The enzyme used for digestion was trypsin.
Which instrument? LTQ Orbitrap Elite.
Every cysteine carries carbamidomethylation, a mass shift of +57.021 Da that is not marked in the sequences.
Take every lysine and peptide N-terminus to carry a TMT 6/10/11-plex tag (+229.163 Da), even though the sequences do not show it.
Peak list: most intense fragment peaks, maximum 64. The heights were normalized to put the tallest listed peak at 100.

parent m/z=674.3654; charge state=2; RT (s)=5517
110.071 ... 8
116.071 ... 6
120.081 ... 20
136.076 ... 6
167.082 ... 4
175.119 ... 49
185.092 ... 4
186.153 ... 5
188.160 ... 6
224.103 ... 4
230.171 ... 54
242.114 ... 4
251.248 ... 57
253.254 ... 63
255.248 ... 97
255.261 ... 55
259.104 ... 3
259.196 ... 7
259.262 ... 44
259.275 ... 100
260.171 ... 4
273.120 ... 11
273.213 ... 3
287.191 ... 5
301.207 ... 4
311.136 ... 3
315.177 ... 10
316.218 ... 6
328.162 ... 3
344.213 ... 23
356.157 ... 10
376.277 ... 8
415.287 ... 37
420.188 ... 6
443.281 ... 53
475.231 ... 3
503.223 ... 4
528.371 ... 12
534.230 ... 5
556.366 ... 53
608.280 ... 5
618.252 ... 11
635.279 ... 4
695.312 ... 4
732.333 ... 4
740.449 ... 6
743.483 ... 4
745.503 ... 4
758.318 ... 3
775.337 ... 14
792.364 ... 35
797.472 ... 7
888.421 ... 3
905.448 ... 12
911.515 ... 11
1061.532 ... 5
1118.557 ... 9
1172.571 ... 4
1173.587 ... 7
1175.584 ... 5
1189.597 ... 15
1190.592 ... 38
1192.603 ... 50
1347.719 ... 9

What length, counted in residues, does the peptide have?
Residue count: 11.

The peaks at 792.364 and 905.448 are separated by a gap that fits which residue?
The spacing of 113.084 matches leucine or isoleucine (L/I), whose residue mass is 113.084.

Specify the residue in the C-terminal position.
R = arginine.

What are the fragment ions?
y1 +R at 175.119 | y5 at 608.280 | y6 +S at 695.312 | y7 +P at 792.364 | y8 +L at 905.448 | y10 +GV at 1061.532 | b1 +G at 287.191 | b2 +G at 344.213 | b3 +V at 443.281 | b4 +L at 556.366 | b6 +PS at 740.449 | b7 +G at 797.472 | b8 +N at 911.515 | y2-NH3 at 273.120 | y3-NH3 at 420.188 | y4-NH3 at 534.230 | y7-NH3 at 775.337 | y8-NH3 at 888.421 | a1 at 259.196 | a2 at 316.218 | a3 at 415.287 | a4 at 528.371 | precursor at 1347.719 | internal-PSG-H2O at 224.103 | internal-PSG at 242.114 | internal-SGN at 259.104 | internal-PSGN at 356.157 | internal-PSGNF at 503.223 | internal-PSGNFD at 618.252 | immonium F at 120.081 | tag ion at 230.171

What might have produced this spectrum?
GGVLPSGNFDR
Assignment confidence: almost certain

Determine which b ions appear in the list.
b1, b2, b3, b4, b6, b7 and b8.